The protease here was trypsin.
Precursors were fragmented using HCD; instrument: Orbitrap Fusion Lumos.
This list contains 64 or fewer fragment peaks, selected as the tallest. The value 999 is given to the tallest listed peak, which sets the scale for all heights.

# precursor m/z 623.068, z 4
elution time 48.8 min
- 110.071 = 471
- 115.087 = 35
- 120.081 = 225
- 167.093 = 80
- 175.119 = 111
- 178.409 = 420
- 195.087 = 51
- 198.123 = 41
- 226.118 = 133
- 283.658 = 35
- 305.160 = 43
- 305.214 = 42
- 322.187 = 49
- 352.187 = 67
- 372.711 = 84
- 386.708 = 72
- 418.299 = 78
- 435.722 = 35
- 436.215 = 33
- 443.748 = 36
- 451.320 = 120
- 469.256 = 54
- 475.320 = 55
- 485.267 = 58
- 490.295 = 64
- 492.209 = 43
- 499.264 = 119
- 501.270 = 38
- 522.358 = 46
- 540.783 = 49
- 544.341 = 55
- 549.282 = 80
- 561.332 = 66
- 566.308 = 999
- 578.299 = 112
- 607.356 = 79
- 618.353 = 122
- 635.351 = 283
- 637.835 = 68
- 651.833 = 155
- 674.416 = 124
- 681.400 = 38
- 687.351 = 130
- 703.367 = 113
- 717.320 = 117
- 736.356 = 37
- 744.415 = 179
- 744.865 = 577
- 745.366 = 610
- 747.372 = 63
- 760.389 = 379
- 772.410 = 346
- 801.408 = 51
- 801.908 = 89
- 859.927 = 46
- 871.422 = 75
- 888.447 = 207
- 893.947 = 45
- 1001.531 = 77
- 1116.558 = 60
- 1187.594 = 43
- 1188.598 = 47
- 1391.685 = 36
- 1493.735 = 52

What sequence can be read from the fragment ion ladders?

Neutral mass 2488.243 Da (precursor m/z 623.068, 4+).

In the y series, reading runs from the C-terminus and begins at water plus a proton (19.018):
y1 175.119: +156.101 = R
y2 322.187: +147.068 = F
y3 469.256: +147.069 = F
y4 566.308: +97.052 = P
y5 703.367: +137.059 = H
y6 760.389: +57.022 = G
y7 888.447: +128.058 = Q
y8 1001.531: +113.084 = L/I
y9 1116.558: +115.027 = D
y10 1187.594: +71.036 = A
y12 1391.685: +204.091 = tentatively F + G, order unknown
Difference between MH+ and the last y ion: 1097.57 = unidentified residues

Reading from the N-terminal end, the b series starts at a proton (1.007):
b1 418.299: +417.292 = L/I with the terminal +304.21
b2 475.320: +57.021 = G
b3 635.351: +160.031 = C(+57.02)
b4 772.410: +137.059 = H

Across the two ladders, b 772.410 to the complement of y 1391.685: 326.16 = unidentified residues

That gives [+304.2071]-LGC[+57.0215]H(326.16 Da)(204.091 Da)ADLQGHPFFR; these steps do not settle the rest. Read L as L or I.

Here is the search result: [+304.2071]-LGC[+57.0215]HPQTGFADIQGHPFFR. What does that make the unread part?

The gap of 326.16 is PQT, calculated 326.159.
The gap of 204.091 is GF, calculated 204.090.
Total: 2488.239 Da calculated, 2488.243 Da from the precursor.

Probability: 0.99
Ion assignments: y1 at 175.119; y2 at 322.187; y3 at 469.256; y4 at 566.308; y4^2 at 283.658; y5 at 703.367; y5^2 at 352.187; y6 at 760.389; y7 at 888.447; y8 at 1001.531; y8^2 at 501.270; y9 at 1116.558; y10 at 1187.594; y12 at 1391.685; b1 at 418.299; b2 at 475.320; b3 at 635.351; b4 at 772.410; b4^2 at 386.708; b6^2 at 499.264; b8^2 at 578.299; b9^2 at 651.833; b10^2 at 687.351; b11^2 at 744.865; b12^2 at 801.408; b14^2 at 893.947; y2-17 at 305.160; y4-17 at 549.282; y7-17 at 871.422; y7-17^2 at 436.215; b7-18^2 at 540.783; b11-17^2 at 736.356; a3 at 607.356; a4 at 744.415; int. GH-28 at 167.093; int. GH at 195.087; int. PQ-28 at 198.123; int. PQ at 226.118; H immonium at 110.071; F immonium at 120.081; intact tag at 305.214; b11^2 isotope at 745.366; b12^2 isotope at 801.908; y10 isotope at 1188.598